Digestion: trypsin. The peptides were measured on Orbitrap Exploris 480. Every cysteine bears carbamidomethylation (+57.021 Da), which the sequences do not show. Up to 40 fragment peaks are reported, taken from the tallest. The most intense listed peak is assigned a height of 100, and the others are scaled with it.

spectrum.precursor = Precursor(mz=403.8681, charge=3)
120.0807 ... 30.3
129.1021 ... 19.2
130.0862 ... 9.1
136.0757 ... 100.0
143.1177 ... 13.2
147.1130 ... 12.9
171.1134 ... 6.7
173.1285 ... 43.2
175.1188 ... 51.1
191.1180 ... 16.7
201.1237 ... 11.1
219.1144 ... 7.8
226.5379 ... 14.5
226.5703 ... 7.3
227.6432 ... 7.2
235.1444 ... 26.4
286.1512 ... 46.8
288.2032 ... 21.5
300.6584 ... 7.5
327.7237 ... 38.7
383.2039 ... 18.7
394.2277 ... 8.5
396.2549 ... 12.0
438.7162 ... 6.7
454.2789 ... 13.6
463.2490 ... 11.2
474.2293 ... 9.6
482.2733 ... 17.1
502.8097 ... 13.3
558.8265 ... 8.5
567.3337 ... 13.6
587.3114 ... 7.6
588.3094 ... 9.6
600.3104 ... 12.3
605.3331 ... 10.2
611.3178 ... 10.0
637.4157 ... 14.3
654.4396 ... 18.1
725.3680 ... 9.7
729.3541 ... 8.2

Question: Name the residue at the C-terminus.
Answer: Lysine, written K.

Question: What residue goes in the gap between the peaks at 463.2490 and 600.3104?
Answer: The peaks are 137.0614 apart, matching histidine (H) with residue mass 137.0589.

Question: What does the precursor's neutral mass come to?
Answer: Neutral mass = 3 × (m/z − 1.00728) = 1208.582 Da.

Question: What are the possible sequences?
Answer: YVAFEHTNTK (confidence 0.99)

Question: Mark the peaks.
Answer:
| m/z | ion |
|---|---|
| 136.08 | Imm-Y |
| 120.08 | Imm-F |
| 235.14 | a2+ |
| 129.10 | y1-H2O+ |
| 147.11 | y1+ |
| 600.31 | y5+ |
| 463.25 | y4+ |
| 474.23 | y8++ |
| 130.09 | y1-NH3+ |
| 729.35 | y6+ |
| 300.66 | y5++ |
| 438.72 | y7++ |

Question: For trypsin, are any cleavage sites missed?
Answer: Missed sites: 0.

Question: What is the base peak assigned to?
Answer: The ion at m/z 136.0757 is Imm-Y, corresponding to the immonium ion of tyrosine.

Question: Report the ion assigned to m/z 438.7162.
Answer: m/z 438.7162 is due to y7++, that is, the last 7 residues (FEHTNTK), charge 2+.